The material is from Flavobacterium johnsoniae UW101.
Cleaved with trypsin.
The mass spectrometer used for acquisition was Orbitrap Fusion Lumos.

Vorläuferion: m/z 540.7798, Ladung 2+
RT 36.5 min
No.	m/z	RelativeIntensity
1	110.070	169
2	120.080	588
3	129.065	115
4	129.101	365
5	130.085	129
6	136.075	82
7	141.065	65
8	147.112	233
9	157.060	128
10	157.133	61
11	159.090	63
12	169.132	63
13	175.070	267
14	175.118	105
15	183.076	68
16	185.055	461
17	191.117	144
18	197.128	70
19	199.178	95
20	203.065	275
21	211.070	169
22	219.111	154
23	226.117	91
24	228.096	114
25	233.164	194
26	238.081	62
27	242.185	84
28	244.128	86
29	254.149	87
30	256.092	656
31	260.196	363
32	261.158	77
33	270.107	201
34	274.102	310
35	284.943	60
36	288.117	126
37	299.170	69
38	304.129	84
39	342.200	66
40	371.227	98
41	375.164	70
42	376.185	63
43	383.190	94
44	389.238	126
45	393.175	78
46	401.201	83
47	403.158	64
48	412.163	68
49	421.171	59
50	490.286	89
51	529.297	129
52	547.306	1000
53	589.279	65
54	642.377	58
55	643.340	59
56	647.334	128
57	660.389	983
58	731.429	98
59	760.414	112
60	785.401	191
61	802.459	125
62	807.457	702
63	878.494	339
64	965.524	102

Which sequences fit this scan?
N[Deamidated]SAFLGTELK (secure)

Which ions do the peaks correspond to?
147.112 y1
260.196 y2
389.238 y3
490.286 y4
547.306 y5
660.389 y6
807.457 y7
878.494 y8
965.524 y9
203.065 b2
274.102 b3
421.171 b4
129.101 y1-18
130.085 y1-17
242.185 y2-18
371.227 y3-18
529.297 y5-18
642.377 y6-18
185.055 b2-18
256.092 b3-18
403.158 b4-18
175.070 a2
393.175 a4
191.117 internal AF-28
219.111 internal AF
233.164 internal FL-28
261.158 internal FL
270.107 internal GTE-18
288.117 internal GTE
401.201 internal LGTE
120.080 immonium F

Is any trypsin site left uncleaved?
Missed sites: 0.